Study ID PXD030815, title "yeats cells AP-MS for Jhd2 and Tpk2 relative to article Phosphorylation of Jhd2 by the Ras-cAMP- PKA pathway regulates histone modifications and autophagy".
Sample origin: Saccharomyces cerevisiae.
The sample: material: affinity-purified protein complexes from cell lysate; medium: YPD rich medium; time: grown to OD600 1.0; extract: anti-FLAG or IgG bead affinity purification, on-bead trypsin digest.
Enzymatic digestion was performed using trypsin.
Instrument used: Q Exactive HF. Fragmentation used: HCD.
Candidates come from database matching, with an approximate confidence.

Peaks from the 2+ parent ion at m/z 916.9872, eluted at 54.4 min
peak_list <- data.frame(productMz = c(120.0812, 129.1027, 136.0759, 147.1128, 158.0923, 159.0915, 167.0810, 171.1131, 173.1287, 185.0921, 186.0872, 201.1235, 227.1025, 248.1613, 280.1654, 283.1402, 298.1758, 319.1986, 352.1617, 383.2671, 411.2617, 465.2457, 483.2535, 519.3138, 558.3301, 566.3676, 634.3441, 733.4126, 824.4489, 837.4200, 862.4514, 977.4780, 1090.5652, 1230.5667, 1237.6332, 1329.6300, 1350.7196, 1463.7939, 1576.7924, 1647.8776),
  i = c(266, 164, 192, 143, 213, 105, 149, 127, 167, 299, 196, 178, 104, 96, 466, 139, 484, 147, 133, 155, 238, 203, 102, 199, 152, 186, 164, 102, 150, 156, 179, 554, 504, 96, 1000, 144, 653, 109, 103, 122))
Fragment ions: [(147.1128, "y1 +K"), (248.1613, "y2 +T"), (319.1986, "y3 +A"), (519.3138, "y5 +SI"), (634.3441, "y6 +D"), (733.4126, "y7 +V"), (862.4514, "y8 +E"), (977.4780, "y9 +D"), (1090.5652, "y10 +I"), (1237.6332, "y11 +F"), (1350.7196, "y12 +I"), (1463.7939, "y13 +I"), (1647.8776, "y15 +PS"), (824.4489, "y15(2+)"), (186.0872, "b2 +NA"), (283.1402, "b3 +P"), (483.2535, "b5 +SI"), (129.1027, "y1-H2O"), (352.1617, "b4-H2O"), (465.2457, "b5-H2O"), (158.0923, "a2"), (167.0810, "int(PS-H2O)"), (173.1287, "int(SI-CO)"), (185.0921, "int(PS)"), (201.1235, "int(SI)"), (280.1654, "int(PSI-H2O)"), (298.1758, "int(PSI)"), (411.2617, "int(PSII)"), (558.3301, "int(PSIIF)"), (120.0812, "F immonium")]
Possible identities:
  NAPSIIFIDEVDSIATK	99%
Modified residues: none
Molecular formula: C82H133N19O28
Monoisotopic mass: 1831.9567 Da
Matched intensity: 85%
Cleavages seen: 14 of 16
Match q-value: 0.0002
Species: Saccharomyces cerevisiae
Precursor neutral mass: 1831.960 Da
Cleavage: one end was not made by the enzyme
Residues whose order the peaks leave open: N1-A2, S13-I14